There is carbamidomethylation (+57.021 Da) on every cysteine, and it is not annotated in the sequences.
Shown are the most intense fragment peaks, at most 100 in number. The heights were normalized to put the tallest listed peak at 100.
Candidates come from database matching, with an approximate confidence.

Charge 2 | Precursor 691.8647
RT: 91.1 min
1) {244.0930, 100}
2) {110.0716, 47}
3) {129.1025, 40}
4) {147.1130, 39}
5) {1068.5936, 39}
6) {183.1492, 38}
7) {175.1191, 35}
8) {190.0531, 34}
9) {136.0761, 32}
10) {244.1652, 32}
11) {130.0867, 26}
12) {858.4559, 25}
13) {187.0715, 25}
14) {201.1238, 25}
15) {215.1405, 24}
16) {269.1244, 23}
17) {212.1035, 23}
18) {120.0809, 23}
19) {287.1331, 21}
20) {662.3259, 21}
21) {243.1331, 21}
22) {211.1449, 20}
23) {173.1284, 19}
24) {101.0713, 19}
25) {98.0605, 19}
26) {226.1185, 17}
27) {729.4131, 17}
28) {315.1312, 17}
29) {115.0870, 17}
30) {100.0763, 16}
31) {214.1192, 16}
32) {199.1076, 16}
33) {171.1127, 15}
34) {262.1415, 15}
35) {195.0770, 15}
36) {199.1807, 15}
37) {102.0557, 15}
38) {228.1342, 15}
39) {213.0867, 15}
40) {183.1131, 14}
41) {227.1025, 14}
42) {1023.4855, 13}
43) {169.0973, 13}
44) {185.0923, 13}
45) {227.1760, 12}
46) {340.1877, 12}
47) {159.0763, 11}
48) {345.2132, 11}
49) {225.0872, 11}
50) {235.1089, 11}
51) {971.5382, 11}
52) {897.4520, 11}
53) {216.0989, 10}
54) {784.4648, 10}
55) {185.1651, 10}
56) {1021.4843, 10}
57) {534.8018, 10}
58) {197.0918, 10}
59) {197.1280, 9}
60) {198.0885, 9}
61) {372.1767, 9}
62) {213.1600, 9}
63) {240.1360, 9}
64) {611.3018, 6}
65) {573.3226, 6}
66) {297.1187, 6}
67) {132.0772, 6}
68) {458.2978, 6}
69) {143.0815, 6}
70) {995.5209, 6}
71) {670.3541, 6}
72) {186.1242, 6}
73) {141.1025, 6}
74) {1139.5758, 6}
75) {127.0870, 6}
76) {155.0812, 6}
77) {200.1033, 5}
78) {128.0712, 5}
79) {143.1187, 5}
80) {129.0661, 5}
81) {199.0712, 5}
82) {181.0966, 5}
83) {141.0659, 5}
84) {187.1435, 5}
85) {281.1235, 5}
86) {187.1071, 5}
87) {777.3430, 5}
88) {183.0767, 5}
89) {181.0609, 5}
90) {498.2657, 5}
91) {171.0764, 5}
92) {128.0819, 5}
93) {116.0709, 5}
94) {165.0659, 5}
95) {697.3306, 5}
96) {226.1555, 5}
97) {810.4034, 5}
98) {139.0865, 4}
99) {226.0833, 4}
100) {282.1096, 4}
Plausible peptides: {"ADGAPLEGVDITPK": "99%"}
Modifications: none
Matched intensity: 36%
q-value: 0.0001
Protein match: peptidylprolyl isomerase (FKBP4, H0ZSE5)
Protein positions: 8-21
Order not fixed by the main ion series: A1-D2, G8-V9
Interpreted peaks:
E immonium	102.06
y(1)-H2O	129.10
y(1)-NH3	130.09
y(1)	147.11
a(2)	159.08
b(2)	187.07
a(3)	216.10
b(3)-H2O	226.08
int(GAP)	226.12
y(2)-H2O	226.16
b(3)	244.09
y(2)	244.17
a(4)	287.13
b(4)-H2O	297.12
b(4)	315.13
int(PLE)	340.19
y(3)	345.21
y(4)	458.30
y(10)++	534.80
y(5)	573.32
int(PLEGVD)	611.30
y(7)	729.41
b(9)	810.40
y(8)	858.46
y(9)	971.54
y(10)	1068.59

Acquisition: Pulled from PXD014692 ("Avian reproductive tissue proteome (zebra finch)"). Source species: Taeniopygia guttata. Sample details: run type: fraction series; extract: RIPA buffer protein extract, SDS-PAGE in-gel tryptic digest. The sample was digested using trypsin. MS2 spectra: HCD, acquired on Q Exactive.